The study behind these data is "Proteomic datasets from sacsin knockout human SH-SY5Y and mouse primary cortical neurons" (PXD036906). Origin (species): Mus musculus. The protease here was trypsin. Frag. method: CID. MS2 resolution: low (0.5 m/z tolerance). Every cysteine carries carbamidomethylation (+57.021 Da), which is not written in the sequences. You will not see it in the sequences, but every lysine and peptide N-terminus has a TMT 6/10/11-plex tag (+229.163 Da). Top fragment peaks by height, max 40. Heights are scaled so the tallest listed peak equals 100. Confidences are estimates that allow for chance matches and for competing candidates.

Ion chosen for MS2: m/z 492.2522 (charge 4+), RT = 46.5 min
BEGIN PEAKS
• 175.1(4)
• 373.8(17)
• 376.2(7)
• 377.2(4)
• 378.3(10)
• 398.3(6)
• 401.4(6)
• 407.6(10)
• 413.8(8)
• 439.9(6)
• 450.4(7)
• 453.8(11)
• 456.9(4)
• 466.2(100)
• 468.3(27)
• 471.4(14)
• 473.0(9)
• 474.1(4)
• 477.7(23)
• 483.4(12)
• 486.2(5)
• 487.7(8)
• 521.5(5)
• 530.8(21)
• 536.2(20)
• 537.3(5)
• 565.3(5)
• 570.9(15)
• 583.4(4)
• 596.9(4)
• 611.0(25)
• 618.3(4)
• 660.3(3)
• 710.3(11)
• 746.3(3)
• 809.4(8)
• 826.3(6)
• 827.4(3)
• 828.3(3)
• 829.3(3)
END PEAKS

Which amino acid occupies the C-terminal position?
K (lysine).

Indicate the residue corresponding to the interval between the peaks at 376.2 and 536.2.
The peaks are 160.0 apart, matching cysteine (C) with carbamidomethylation with residue mass 160.0.

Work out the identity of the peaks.
373.8 [y4^2] | 376.2 [y1] | 378.3 [b4^2] | 407.6 [b8^3] | 413.8 [b5^2] | 477.7 [b10^3] | 487.7 [p-18^4] | 530.8 [b7^2] | 536.2 [y2] | 537.3 [y2 iso1] | 570.9 [y7^2] | 611.0 [b8^2] | 618.3 [b3] | 746.3 [y4] | 826.3 [b5] | 827.4 [b5 iso1]

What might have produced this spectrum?
* CLDHAPHCPLCK [99%]

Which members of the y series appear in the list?
y1, y2, y4 and y7.